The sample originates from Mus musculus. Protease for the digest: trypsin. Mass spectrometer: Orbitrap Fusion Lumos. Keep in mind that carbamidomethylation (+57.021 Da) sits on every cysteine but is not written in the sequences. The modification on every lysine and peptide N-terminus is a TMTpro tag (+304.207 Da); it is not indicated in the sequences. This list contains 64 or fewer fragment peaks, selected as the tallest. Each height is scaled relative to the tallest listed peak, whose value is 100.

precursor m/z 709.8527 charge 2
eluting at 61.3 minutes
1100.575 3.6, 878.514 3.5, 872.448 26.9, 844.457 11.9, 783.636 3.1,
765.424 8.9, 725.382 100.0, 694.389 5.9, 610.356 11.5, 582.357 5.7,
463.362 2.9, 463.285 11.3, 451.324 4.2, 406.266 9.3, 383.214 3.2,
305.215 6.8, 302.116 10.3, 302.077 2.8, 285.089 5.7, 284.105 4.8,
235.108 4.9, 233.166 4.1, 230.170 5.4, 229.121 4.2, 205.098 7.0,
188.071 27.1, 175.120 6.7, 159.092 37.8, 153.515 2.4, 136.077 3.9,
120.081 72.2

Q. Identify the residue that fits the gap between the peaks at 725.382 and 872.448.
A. A gap of 147.066 fits phenylalanine (F), residue mass 147.068.

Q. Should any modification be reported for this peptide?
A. No modification to report.

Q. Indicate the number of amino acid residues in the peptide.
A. 9 amino acid residues.

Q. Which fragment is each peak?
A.
205.098  y1 +W
406.266  b1 +T
463.285  b2 +G
610.356  b3 +F
725.382  b4 +D
872.448  b5 +F
1100.575  b7 +LD
302.116  y2-NH3
582.357  a3
844.457  a5
229.121  internal LD
120.081  immonium F
159.092  immonium W
305.215  whole tag

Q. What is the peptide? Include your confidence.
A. TGFDFLDNW 0.99

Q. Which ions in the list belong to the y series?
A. y1.

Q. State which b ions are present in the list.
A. b1, b2, b3, b4, b5 and b7.

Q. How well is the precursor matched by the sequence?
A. theoretical_mz=709.8492; error=+4.9 ppm.